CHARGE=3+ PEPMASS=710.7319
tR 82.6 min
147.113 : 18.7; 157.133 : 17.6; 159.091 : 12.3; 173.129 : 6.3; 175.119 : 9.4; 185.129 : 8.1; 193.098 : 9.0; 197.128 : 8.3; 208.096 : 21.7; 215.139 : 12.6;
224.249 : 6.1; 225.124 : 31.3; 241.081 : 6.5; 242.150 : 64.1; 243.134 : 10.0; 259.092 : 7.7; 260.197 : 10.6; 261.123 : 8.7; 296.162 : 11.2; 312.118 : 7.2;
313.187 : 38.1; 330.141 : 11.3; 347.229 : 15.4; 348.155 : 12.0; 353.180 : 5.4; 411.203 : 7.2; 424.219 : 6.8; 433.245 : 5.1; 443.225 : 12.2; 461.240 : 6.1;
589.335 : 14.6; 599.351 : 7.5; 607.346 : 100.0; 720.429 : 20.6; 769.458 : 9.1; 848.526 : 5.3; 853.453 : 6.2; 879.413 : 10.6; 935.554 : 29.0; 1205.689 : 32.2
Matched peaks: y5+ (607.346), b2+ (242.150), b3+ (313.187), y11+ (1205.689), b2-NH3+ (225.124), y8+ (935.554), y6+ (720.429), y1+ (147.113), internal AL-CO (157.133), y3+ (347.229), y5-H2O+ (589.335), internal LE-CO (215.139), internal PYS (348.155), b3-NH3+ (296.162), y2+ (260.197), internal LE (243.134), internal PY (261.123), internal AL (185.129), internal EE (259.092), internal EE-H2O (241.081), internal LPYS (461.240), y7+ (848.526)
Candidate: LQALEEAGLGNVSKLPYSIK
Match probability: 0.99
PTMs: none
Theoretical neutral mass: 2129.1732 Da
Intensity explained: 75%
Backbone bonds with an ion: 10 of 19
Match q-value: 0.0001
Protein: Aconitate hydratase (acnA, A0A0B6AKJ4)

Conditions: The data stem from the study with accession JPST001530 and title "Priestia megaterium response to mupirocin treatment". In terms of species, the sample is from Priestia megaterium NBRC 15308 = ATCC 14581. Proteolysis: trypsin. The instrument was Q Exactive.